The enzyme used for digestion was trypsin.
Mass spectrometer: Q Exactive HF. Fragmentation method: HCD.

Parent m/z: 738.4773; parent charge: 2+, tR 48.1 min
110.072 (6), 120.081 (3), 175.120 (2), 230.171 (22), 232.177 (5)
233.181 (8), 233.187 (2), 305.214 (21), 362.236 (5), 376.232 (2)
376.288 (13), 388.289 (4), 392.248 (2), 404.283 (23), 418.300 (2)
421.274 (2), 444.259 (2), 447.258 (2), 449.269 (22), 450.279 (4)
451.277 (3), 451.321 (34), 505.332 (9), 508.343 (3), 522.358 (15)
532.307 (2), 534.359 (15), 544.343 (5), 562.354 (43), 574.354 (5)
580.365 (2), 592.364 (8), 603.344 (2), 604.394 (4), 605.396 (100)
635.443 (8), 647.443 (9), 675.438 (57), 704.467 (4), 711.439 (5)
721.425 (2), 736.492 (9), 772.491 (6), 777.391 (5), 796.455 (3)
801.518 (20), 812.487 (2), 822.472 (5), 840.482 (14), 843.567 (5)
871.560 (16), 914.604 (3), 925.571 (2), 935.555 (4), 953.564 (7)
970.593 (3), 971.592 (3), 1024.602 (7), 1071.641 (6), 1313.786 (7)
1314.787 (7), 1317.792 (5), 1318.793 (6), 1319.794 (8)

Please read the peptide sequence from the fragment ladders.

The 2+ precursor at m/z 738.4773 corresponds to a neutral mass of 1474.940 Da.

y-ion ladder, read starting at the C-terminus, from H2O plus a proton (19.018):
y1 451.321: +432.303 = K(+304.21)
y2 508.343: +57.022 = G
y3 605.396: +97.053 = P
y4 704.467: +99.071 = V
y5 801.518: +97.051 = P
y6 914.604: +113.086 = L/I
From the final y ion to the whole peptide (MH+): 561.34 = maybe A + W, or R + T, after taking off the terminal +304.21; order not shown

In the b series, reading runs from the N-terminus and begins at a proton (1.007):
b1 362.236: +361.229 = G with the terminal +304.21
b2 449.269: +87.033 = S
b3 562.354: +113.085 = L/I
b4 675.438: +113.084 = L/I
b5 772.491: +97.053 = P
b6 871.560: +99.069 = V
From the final b ion to the full peptide (MH+, water subtracted): 586.38 = a stretch that the mass alone does not identify

Result: (tmtpro)-GSLLPVPGK(tmtpro), 1474.937 Da (calculated). Note that the steps do not separate L from I.

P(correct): 99%
Assigned peaks: 605.396 y3, 675.438 b4, 562.354 b3, 451.321 y1, 449.269 b2, 305.214 whole tag, 801.518 y5, 871.560 b6, 534.359 a3, 647.443 a4, 772.491 b5, 362.236 b1, 544.343 b3-H2O, 843.567 a6, 704.467 y4, 508.343 y2, 914.604 y6, 421.274 a2